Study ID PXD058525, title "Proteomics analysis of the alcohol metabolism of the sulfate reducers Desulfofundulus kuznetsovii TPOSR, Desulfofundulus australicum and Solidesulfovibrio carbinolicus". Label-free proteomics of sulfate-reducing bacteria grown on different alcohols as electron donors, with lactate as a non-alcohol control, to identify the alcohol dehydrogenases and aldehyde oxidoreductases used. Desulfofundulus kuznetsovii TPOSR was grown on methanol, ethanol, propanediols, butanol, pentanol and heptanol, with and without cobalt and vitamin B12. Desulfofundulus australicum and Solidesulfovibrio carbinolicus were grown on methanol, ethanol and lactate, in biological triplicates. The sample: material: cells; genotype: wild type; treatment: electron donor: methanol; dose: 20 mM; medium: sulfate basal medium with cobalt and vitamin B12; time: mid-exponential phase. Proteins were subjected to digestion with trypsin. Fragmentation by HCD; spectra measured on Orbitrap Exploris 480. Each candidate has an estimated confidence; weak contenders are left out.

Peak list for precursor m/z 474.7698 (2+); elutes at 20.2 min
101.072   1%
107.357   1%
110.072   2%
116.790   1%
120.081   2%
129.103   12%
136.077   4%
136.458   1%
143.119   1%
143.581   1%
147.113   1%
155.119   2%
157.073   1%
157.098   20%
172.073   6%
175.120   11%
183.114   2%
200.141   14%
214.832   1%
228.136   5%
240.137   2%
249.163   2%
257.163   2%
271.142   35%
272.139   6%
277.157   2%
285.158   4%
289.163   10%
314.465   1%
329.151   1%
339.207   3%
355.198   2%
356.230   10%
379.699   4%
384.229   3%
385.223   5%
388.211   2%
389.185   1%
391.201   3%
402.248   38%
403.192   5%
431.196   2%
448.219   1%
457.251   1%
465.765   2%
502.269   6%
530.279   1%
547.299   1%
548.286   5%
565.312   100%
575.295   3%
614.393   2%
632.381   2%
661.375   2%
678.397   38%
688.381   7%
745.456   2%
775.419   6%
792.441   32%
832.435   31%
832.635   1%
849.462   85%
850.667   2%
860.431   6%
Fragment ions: y_1 +R 175.12, y_2 +N 289.16, y_3 +L 402.25, y_4 +Y 565.31, y_5 +L 678.40, y_6 +N 792.44, y_7 +G 849.46, b_2 +VG 157.10, b_3 +N 271.14, b_4 +L 384.23, y_2-NH3 272.14, y_3-NH3 385.22, y_4-H2O 547.30, y_4-NH3 548.29, y_5-NH3 661.38, y_6-NH3 775.42, y_6-NH3++ 388.21, y_7-NH3 832.44, a_2 129.10, a_4 356.23, prec-H2O++ 465.77, internal-GN 172.07, internal-NL-CO 200.14, internal-NL 228.14, internal-LY-CO 249.16, internal-LY 277.16, internal-GNL 285.16, internal-NLY 391.20, internal-GNLY 448.22, immonium Y 136.08
Ranking: {"VGNLYLNR": "confident"}
Elemental formula: C42H69N13O12
Precursor error: +6.5 ppm
Matched intensity: 86%
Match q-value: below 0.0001
Observed mass: 947.525 Da
Residues the ladder does not order: none